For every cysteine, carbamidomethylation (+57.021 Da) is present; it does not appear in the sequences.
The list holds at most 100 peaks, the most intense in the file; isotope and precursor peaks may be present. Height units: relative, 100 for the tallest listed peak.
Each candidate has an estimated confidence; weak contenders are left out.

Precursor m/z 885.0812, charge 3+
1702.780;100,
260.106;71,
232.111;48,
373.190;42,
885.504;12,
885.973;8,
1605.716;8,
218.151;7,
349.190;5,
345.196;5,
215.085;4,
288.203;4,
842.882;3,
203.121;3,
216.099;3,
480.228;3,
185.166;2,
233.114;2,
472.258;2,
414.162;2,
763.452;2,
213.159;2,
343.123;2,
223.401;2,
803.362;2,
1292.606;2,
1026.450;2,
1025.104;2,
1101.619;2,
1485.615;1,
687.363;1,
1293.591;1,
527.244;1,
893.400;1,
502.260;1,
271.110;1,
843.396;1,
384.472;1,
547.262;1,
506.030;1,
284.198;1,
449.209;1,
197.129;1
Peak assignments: 218.151 = y2 +AK | 349.190 = y3 +M | 480.228 = y4 +M | 1292.606 = y11 | 1605.716 = y14 +PTD | 803.362 = y14^2 | 1702.780 = y15 +P | 260.106 = b2 +CV | 373.190 = b3 +I | 472.258 = b4 +V | 687.363 = b6 +QS | 842.882 = y15-18^2 | 843.396 = y15-17^2 | 232.111 = a2 | 345.196 = a3 | 185.166 = internal VI-28 | 213.159 = internal VI | 216.099 = internal QS | 233.114 = a2 iso1
Best candidate: CVIVQSTYPPTDTHLMQAMMMAK
Confidence in the match: probable, 90%
Alternatives: none close
Molecular formula: C113H185N29O34S5
Precursor mass error: -0.9 ppm
Backbone bonds with an ion: 10 of 22
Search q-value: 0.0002
Taxon: Nitrososphaera viennensis
Precursor neutral mass: 2652.222 Da
Residues whose order the peaks leave open: C1-V2, Q5-S6, T7-Y8, P10-D12, T13-M19, A22-K23

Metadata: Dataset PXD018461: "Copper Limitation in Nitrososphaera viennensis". This sample is of Nitrososphaera viennensis EN76 origin. The sample: strain: EN76; material: cells; treatment: copper limitation (TETA chelator); time: 13 days; extract: TRIzol protein extract. The proteins were cleaved with trypsin. Instrument = Q Exactive Plus. Fragments with a clear isotope pattern were recalculated as singly charged ions.